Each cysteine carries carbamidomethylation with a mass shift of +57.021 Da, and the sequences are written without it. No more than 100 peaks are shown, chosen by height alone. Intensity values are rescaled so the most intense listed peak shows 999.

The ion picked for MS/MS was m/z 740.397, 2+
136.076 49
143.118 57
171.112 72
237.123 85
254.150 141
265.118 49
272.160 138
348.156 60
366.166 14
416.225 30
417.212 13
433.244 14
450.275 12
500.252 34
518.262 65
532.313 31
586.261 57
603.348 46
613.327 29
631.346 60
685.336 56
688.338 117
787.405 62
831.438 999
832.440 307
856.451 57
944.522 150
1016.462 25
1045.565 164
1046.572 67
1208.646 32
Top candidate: GLTYTLPMASAQVK
Conf.: 99%
Runners-up: none found
Modifications: none; Chemical formula: C66H110N16O20S; Intensity explained: 87%; Bond coverage: 7 of 13; Protein match: 3-phosphoshikimate 1-carboxyvinyltransferase (aroA, Q88M05); Residues the ladder does not order: G1-L2, P7-M8, S10-K14
Peaks accounted for: 136.076 [Imm-Y], 143.118 [a2], 171.112 [b2], 237.123 [TY-CO internal], 254.150 [b3-H2O], 265.118 [TY internal], 272.160 [b3], 348.156 [TYT-H2O internal], 366.166 [TYT internal], 416.225 [y8²⁺], 417.212 [b4-H2O], 518.262 [b5-H2O], 532.313 [y5], 586.261 [PMASAQ internal], 603.348 [y6], 631.346 [b6-H2O], 831.438 [y8], 832.440 [y8 M+1], 944.522 [y9], 1045.565 [y10], 1046.572 [y10 M+1], 1208.646 [y11]

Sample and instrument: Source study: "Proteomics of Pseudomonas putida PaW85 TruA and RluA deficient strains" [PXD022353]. The sample was obtained from Pseudomonas putida KT2440. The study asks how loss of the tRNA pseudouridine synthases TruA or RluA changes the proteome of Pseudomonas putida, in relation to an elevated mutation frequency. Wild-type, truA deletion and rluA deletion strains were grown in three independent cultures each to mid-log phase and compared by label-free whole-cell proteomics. Recorded for this sample: strain: PaW85 (KT2440 isogenic); material: whole cells; genotype: wild type; medium: M9 glucose + casamino acids; time: mid-log phase. The protein sample was treated with trypsin for digestion. MS used: LTQ Orbitrap XL.